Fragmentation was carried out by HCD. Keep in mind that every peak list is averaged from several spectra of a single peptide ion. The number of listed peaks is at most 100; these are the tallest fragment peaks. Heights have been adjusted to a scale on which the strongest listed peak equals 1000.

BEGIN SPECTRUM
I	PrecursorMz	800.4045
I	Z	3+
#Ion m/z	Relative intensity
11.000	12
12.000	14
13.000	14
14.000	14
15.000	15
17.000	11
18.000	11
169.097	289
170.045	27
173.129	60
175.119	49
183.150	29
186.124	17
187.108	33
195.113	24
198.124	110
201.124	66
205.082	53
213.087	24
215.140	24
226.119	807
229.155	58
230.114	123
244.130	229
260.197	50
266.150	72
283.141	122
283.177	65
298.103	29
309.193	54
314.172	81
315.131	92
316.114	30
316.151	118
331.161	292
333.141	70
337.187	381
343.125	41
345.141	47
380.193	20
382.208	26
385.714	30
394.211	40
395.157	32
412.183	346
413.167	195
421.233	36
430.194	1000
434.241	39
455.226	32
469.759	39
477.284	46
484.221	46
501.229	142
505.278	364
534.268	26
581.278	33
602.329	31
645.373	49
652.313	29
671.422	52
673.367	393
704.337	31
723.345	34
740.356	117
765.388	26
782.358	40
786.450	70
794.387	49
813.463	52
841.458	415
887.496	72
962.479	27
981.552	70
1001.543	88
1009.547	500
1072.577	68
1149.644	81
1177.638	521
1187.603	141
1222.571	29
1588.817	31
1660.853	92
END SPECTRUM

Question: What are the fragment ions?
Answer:
- b2+, 169.097
- int PQ-CO, 198.124
- y2+, 205.082
- int PQ, 226.119
- b3+, 266.150
- int PQG, 283.141
- a4+, 309.193
- y3-H2O+, 315.131
- y3-NH3+, 316.114
- y3+, 333.141
- b4+, 337.187
- int PAPQ, 394.211
- y4-H2O+, 412.183
- y4-NH3+, 413.167
- y4+, 430.194
- b5+, 434.241
- a6+, 477.284
- y5+, 501.229
- b6+, 505.278
- b7+, 602.329
- a8+, 645.373
- b8+, 673.367
- y8+, 740.356
- a10+, 813.463
- b10+, 841.458
- a12+, 981.552
- b12+, 1009.547
- a14+, 1149.644
- b14+, 1177.638
- y13+, 1222.571
- b18+, 1588.817

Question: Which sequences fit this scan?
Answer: PAPAPAPAPAPAPAPQADAPAAAPQGE
Probability correct: 99%
Competing matches: none found

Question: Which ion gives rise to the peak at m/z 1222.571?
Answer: It is y13+ at m/z 1222.571: the last 13 residues (PQADAPAAAPQGE), charge 1+.

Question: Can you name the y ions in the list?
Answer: y2, y3, y4, y5, y8 and y13.

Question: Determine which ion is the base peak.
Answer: Peak m/z 430.194 -> y4+: the last 4 residues (PQGE), charge 1+.